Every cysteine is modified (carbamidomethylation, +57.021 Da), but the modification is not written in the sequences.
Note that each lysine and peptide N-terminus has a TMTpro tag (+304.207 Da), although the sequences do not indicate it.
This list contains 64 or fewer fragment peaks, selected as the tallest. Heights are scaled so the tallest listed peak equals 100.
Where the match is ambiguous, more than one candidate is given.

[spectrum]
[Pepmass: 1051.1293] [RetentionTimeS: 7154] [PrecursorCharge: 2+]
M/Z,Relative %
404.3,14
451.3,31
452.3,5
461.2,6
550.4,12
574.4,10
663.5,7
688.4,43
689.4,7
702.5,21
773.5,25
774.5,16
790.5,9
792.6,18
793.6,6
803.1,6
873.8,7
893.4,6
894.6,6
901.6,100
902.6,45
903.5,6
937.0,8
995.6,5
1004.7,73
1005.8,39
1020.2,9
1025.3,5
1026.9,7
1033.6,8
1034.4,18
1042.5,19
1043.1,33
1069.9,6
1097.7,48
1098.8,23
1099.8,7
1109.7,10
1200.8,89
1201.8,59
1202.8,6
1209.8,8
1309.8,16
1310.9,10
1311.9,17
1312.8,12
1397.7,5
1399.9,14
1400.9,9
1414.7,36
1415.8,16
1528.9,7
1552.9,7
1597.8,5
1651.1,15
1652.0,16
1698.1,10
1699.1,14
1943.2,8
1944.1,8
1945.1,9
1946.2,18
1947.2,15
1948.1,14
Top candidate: VGLQAQPVPDEIVK, very strong, 99%
PTMs: only the fixed ones; Monoisotopic mass: 2100.2440 Da; Mass error: +0.0 ppm; Bond coverage: 11 of 13; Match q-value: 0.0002; Protein match: Ankyrin-3 (ANK3, Q12955); Organism: Homo sapiens; Stretches of unproven order: P7-V8, P9-D10
Peak annotations:
m/z 451.3: y1
m/z 550.4: y2
m/z 663.5: y3
m/z 792.6: y4
m/z 1004.7: y6
m/z 1200.8: y8
m/z 1399.9: y10
m/z 1698.1: y13
m/z 404.3: b1
m/z 461.2: b2
m/z 574.4: b3
m/z 702.5: b4
m/z 773.5: b5
m/z 901.6: b6
m/z 1097.7: b8
m/z 1309.8: b10
m/z 1651.1: b13
m/z 1311.9: y9-17
m/z 1069.9: a8
m/z 1042.5: parent-18(2+)
m/z 452.3: y1 13C
m/z 774.5: b5 13C
m/z 793.6: y4 13C
m/z 902.6: b6 13C
m/z 1005.8: y6 13C
m/z 1098.8: b8 13C
m/z 1201.8: y8 13C
m/z 1310.9: b10 13C
m/z 1312.8: y9-17 13C
m/z 1400.9: y10 13C
m/z 1652.0: b13 13C

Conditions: Origin (species): Homo sapiens. Sample conditions: strain: HEK293A; material: cells; extract: streptavidin pulldown of biotinylated proteins; multiplexed conditions: Galphaq(Q209L)-TurboID, Galphaq(wild type)-TurboID, TurboID-CaaX control. Proteolytic enzyme: trypsin. The spectra come from Orbitrap Fusion, and fragmentation was by CID. Fragment tolerance: 0.5 m/z.